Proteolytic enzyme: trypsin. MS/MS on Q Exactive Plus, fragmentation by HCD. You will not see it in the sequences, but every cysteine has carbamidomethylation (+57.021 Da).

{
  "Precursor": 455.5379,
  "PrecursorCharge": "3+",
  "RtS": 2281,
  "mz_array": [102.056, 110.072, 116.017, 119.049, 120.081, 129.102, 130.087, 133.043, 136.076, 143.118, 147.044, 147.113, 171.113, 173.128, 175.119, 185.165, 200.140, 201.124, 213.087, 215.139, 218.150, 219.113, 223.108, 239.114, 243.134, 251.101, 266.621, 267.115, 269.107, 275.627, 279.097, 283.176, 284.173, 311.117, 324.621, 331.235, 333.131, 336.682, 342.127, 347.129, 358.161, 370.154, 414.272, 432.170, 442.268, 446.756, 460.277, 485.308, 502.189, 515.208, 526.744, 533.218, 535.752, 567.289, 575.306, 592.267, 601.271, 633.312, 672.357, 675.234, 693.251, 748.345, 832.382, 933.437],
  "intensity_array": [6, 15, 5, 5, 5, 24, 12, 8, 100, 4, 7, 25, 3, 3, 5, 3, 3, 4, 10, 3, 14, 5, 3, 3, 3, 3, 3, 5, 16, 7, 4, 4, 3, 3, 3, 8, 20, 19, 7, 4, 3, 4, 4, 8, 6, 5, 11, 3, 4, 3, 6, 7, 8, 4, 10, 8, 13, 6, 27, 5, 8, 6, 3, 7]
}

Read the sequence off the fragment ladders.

Since the precursor at m/z 455.5379 has charge 3+, its neutral mass is 1363.592 Da.

y-ion ladder, read starting at the C-terminus, from H2O plus a proton (19.018):
y1 147.113: +128.095 = K
y2 218.150: +71.037 = A
y3 331.235: +113.085 = L/I
y4 460.277: +129.042 = E
y5 575.306: +115.029 = D
y6 672.357: +97.051 = P
y7 832.382: +160.025 = C(+57.02)
y8 933.437: +101.055 = T
Gap between the last y ion and the whole peptide (MH+): 431.16 = an open gap

The b ladder begins at 1.007 (a proton) and is read from the N-terminus:
b 432.170: +431.163 = an open gap
b 533.218: +101.048 = T
b 693.251: +160.033 = C(+57.02)

The steps fix [gap 431.163]TCPDELAK, where a mass stands for residues that they leave open. L = Leu or Ile.

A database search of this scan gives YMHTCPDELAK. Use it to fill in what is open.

The gap of 431.163 is YMH, calculated 431.163.
Its calculated mass is 1363.590 Da, and the precursor gives 1363.592.

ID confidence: 0.99
Matched peaks:
102.06: imm. E
110.07: imm. H
129.10: y1-H2O
130.09: y1-NH3
133.04: imm. C(cam)
136.08: imm. Y
147.11: y1
200.14: y2-H2O
201.12: y2-NH3
213.09: PD internal
215.14: EL-CO internal
218.15: y2
239.11: HT internal
243.13: EL internal
267.12: b4(2+)
269.11: MH internal
331.24: y3
336.68: y6(2+)
347.13: b5(2+)
358.16: DEL internal
370.15: MHT internal
432.17: b3
442.27: y4-H2O
460.28: y4
515.21: b4-H2O
526.74: y9-H2O(2+)
533.22: b4
535.75: y9(2+)
575.31: y5
592.27: y10-H2O(2+)
601.27: y10(2+)
672.36: y6
675.23: b5-H2O
693.25: b5
832.38: y7
933.44: y8